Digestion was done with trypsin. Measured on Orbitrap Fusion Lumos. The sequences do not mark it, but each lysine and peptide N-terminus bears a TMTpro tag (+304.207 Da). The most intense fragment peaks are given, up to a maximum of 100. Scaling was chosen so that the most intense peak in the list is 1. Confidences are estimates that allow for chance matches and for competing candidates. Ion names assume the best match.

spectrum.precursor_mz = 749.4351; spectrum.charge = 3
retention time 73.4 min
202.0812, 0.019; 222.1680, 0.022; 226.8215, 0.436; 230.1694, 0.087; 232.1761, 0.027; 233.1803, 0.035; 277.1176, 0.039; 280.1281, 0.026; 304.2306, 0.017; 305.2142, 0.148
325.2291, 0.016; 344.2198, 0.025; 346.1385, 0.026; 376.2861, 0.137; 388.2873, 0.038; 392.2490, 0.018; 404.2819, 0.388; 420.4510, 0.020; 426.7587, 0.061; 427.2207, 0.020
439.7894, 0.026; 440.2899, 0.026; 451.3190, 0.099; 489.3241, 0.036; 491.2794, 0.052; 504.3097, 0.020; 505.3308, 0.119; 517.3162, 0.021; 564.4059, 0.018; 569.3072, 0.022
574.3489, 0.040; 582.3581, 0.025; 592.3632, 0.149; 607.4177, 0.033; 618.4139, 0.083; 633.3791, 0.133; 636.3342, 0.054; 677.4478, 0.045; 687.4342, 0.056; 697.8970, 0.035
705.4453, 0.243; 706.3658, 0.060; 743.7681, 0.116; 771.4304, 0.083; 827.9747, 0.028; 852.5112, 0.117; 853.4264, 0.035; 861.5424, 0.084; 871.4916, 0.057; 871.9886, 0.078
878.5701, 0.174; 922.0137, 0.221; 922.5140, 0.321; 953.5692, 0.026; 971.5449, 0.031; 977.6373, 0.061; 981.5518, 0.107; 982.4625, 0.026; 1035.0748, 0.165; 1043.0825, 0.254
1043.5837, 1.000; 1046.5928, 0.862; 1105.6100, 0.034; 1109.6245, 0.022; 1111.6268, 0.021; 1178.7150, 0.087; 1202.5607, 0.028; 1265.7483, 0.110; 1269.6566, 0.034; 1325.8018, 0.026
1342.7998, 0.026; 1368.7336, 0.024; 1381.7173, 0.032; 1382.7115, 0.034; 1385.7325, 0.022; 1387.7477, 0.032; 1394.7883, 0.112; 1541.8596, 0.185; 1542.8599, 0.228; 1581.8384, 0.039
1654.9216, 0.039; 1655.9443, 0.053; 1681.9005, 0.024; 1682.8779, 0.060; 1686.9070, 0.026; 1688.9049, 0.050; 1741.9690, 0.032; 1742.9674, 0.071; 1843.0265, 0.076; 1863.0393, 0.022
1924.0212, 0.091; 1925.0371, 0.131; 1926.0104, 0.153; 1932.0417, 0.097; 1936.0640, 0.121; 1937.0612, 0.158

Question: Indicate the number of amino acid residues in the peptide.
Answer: 15 residues.

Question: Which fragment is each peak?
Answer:
y2+ +KR: 607.4177
y5+ +GTL: 878.5701
y5++: 439.7894
y6+ +V: 977.6373
y6++: 489.3241
y8+ +SN: 1178.7150
y9+ +S: 1265.7483
y9++: 633.3791
y10+ +E: 1394.7883
y10++: 697.8970
y11+ +F: 1541.8596
y11++: 771.4304
y12+ +I: 1654.9216
y12++: 827.9747
y13+ +S: 1741.9690
y13++: 871.4916
y14+ +T: 1843.0265
y14++: 922.0137
b1+ +V: 404.2819
b2+ +T: 505.3308
b3+ +S: 592.3632
b4+ +I: 705.4453
b5+ +F: 852.5112
b6+ +E: 981.5518
b9+ +SSN: 1269.6566
b10+ +V: 1368.7336
y5-NH3+: 861.5424
b3-H2O+: 574.3489
b4-H2O+: 687.4342
a1+: 376.2861
a4+: 677.4478
precursor-NH3+++: 743.7681
tag ion: 305.2142
y5++ iso1: 440.2899
y13++ iso1: 871.9886
y14++ iso1: 922.5140
y11+ iso1: 1542.8599

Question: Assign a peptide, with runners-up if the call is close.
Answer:
* VTSIFESSNVGTLKR | confident, 99%

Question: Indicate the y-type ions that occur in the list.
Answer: y2, y5, y6, y8, y9, y10, y11, y12, y13 and y14.